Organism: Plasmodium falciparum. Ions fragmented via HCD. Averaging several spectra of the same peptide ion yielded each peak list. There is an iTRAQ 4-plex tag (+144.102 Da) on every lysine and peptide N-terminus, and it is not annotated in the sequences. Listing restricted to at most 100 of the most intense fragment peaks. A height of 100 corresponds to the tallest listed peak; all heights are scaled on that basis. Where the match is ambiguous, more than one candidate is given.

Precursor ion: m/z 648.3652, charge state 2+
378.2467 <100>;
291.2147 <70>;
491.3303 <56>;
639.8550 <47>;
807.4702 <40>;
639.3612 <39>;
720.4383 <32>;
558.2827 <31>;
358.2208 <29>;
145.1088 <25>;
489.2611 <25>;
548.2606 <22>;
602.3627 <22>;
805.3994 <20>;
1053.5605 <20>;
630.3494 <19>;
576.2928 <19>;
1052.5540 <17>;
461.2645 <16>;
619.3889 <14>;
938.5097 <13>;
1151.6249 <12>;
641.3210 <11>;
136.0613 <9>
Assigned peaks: 291.2147 y(1) +K, 378.2467 y(2) +S, 491.3303 y(3) +I, 619.3889 y(4) +Q, 720.4383 y(5) +T, 807.4702 y(6) +S, 938.5097 y(7) +M, 1052.5540 y(8) +N, 358.2208 b(2) +VN, 489.2611 b(3) +M, 576.2928 b(4) +S, 805.3994 b(6) +TQ, 602.3627 y(4)-17, 558.2827 b(4)-18, 461.2645 a(3), 639.3612 precursor-18(2+), 639.8550 precursor-17(2+), 145.1088 whole tag, 1053.5605 y(8) 13C
Candidate peptides:
  VNMSTQISK, high
Modified residues: only the fixed ones
Monoisotopic mass: 1294.7159 Da
Intensity explained: 90%
Stretches of unproven order: none